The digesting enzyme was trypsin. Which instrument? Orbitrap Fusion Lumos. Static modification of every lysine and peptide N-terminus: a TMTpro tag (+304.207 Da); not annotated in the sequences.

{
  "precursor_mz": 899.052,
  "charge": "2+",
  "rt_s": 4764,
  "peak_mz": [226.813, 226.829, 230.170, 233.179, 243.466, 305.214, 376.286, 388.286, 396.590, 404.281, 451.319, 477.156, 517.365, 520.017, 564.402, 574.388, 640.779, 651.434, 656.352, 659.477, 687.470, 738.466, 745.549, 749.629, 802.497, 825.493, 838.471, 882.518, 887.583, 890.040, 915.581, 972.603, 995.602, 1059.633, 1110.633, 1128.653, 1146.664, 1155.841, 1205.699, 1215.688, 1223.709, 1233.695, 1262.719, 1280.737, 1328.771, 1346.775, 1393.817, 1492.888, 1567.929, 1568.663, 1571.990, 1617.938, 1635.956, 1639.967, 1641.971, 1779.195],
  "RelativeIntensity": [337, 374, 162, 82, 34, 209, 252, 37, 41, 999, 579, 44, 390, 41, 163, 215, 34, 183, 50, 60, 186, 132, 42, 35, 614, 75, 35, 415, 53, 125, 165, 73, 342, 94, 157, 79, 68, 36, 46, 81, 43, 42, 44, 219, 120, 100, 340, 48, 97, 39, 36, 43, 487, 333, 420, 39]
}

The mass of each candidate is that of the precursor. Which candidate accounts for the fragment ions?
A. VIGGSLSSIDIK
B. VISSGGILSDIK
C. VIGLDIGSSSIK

C, i.e. VIGLDIGSSSIK. Tally of matched b and y ions: 10 for A, 8 for B and 22 for C.

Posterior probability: 99%
Interpreted peaks: 451.319 y1; 564.402 y2; 651.434 y3; 738.466 y4; 825.493 y5; 882.518 y6; 995.602 y7; 1110.633 y8; 1223.709 y9; 1280.737 y10; 1393.817 y11; 404.281 b1; 517.365 b2; 574.388 b3; 687.470 b4; 802.497 b5; 915.581 b6; 972.603 b7; 1059.633 b8; 1146.664 b9; 1233.695 b10; 1346.775 b11; 1205.699 y9-H2O; 1262.719 y10-H2O; 1128.653 b9-H2O; 1215.688 b10-H2O; 1328.771 b11-H2O; 376.286 a1; 659.477 a4; 887.583 a6; 890.040 parent-H2O(2+); 305.214 intact tag